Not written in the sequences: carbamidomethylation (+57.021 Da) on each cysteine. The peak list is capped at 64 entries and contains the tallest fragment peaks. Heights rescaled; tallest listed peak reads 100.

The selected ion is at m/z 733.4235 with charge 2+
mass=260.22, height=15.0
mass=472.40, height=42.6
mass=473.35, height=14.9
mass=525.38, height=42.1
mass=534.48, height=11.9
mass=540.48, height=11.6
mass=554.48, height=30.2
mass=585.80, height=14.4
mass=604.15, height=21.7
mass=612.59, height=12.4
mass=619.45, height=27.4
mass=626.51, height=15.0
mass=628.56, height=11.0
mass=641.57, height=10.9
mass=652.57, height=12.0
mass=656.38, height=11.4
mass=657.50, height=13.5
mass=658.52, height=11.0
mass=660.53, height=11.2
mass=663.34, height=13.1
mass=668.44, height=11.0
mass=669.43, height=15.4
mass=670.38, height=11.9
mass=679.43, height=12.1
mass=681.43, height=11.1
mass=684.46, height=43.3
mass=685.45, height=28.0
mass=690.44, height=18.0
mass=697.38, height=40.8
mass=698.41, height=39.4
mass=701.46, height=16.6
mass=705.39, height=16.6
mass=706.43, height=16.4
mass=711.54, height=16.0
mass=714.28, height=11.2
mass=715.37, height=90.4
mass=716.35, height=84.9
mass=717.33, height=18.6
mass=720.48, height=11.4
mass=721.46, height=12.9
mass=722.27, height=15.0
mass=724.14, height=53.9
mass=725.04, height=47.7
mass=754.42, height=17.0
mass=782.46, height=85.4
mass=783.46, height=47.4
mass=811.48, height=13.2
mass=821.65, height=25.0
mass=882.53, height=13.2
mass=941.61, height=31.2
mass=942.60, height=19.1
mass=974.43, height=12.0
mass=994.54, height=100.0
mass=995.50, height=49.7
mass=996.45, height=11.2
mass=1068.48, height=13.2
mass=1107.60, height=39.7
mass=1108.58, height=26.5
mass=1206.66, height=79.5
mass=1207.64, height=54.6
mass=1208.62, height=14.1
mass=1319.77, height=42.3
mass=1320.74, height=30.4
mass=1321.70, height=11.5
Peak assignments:
y2+	260.22
y4+	472.40
y4+ 13C	473.35
b5+	525.38
b11++	554.48
b13++	660.53
b7+	669.43
y6+	684.46
p-H2O++	724.14
a8+	754.42
b8+	782.46
b8+ 13C	783.46
y9+	941.61
y9+ 13C	942.60
b10+	994.54
b10+ 13C	995.50
b11+	1107.60
b11+ 13C	1108.58
b12+	1206.66
b12+ 13C	1207.64
b13+	1319.77
b13+ 13C	1320.74
Leading candidate: RGVPDSGIPDLVLK (firm, 99%)
Intensity explained: 51%
Order not shown by the fragments: R1-D5, S6-G7, P9-D10

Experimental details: Sampled organism(s): Chlamydomonas reinhardtii. Recorded for this sample: run type: fraction series; material: whole cells; fraction: 50. The peptides result from digestion with trypsin. The fragments were produced by CID. Fragment masses are of low resolution, good to about 0.5 m/z.